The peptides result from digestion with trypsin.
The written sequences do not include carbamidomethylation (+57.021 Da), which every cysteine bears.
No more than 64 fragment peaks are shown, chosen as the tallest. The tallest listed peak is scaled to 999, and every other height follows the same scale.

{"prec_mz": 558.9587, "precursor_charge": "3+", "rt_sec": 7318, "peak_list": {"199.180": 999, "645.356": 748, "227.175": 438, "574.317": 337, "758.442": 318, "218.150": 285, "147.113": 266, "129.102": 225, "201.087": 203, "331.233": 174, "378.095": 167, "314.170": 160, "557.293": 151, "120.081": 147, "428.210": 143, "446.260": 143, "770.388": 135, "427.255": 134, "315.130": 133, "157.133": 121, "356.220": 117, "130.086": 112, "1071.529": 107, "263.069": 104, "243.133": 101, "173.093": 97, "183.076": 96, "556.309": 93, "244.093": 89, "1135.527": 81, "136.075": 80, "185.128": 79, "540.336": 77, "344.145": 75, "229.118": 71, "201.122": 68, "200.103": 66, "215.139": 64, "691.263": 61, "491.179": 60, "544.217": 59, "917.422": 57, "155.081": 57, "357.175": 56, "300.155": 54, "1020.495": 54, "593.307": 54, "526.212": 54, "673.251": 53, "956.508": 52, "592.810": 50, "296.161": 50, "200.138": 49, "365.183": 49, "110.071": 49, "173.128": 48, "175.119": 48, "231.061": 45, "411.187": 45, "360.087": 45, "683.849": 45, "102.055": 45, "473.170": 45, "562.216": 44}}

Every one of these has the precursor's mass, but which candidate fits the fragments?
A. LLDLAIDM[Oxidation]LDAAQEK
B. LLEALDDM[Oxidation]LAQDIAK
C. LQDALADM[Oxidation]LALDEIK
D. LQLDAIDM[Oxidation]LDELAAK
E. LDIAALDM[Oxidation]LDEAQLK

(B)
The matched b and y ions number 2 for A, 15 for B, 3 for C, 2 for D and 2 for E.

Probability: 0.99
Assignments: imm(E) (102.055), y1-18 (129.102), y1-17 (130.086), y1 (147.113), internal AL-28 (157.133), internal EA-28 (173.093), internal EA-18 (183.076), internal AL (185.128), a2 (199.180), internal AQ (200.103), y2-18 (200.138), internal EA (201.087), y2-17 (201.122), internal LE-28 (215.139), y2 (218.150), b2 (227.175), internal LD (229.118), internal DD (231.061), internal LE (243.133), internal QD (244.093), internal DM[Oxidation] (263.069), internal LEA-18 (296.161), internal ALD (300.155), internal LEA (314.170), internal AQD (315.130), y3 (331.233), internal LDD (344.145), b3 (356.220), internal QDI (357.175), internal DDM[Oxidation] (378.095), b4 (427.255), internal LAQD (428.210), y4 (446.260), internal LDDM[Oxidation] (491.179), b5 (540.336), y5-18 (556.309), y5-17 (557.293), y5 (574.317), y6 (645.356), y7 (758.442), b7 (770.388), b8 (917.422), y9-64 (956.508), y9 (1020.495), y10-64 (1071.529), y10 (1135.527)